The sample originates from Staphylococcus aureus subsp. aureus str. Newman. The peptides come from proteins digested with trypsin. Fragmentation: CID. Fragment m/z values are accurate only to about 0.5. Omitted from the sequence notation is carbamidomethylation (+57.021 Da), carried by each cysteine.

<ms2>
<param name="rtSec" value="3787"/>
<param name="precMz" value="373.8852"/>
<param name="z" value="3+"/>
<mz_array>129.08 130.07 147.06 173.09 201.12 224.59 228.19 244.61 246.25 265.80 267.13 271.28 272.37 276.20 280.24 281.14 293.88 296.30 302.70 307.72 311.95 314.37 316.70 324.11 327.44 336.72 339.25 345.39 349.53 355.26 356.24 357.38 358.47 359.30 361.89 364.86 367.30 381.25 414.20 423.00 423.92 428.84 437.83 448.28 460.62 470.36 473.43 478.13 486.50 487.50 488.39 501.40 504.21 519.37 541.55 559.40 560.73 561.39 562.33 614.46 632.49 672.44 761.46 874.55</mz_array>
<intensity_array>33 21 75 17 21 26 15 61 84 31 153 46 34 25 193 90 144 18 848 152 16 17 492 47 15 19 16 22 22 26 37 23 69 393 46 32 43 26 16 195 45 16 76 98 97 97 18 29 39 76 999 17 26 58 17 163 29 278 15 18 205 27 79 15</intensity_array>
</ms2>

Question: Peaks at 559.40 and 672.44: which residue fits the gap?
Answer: Gap 113.04: leucine or isoleucine (L/I), residue mass 113.08.

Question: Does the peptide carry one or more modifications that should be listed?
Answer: No, nothing to report.

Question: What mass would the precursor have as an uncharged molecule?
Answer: Multiplying (m/z − 1.00728) by 3 gives a neutral mass of 1118.634 Da.

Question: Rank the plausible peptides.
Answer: {"FKGDLAEIVK": "99%"}

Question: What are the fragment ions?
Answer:
246.25 → y2
271.28 → y5-H2O^2
276.20 → b2
280.24 → y5^2
307.72 → b6-H2O^2
316.70 → b6^2
359.30 → y3
381.25 → b7^2
423.00 → y8^2
437.83 → b8^2
448.28 → b4
470.36 → y4-H2O
488.39 → y4
559.40 → y5
561.39 → b5
562.33 → b5+i
632.49 → b6
672.44 → y6
761.46 → b7
874.55 → b8

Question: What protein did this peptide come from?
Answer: Tryptophan--tRNA ligase (trpS, P67592), residues 269 to 278.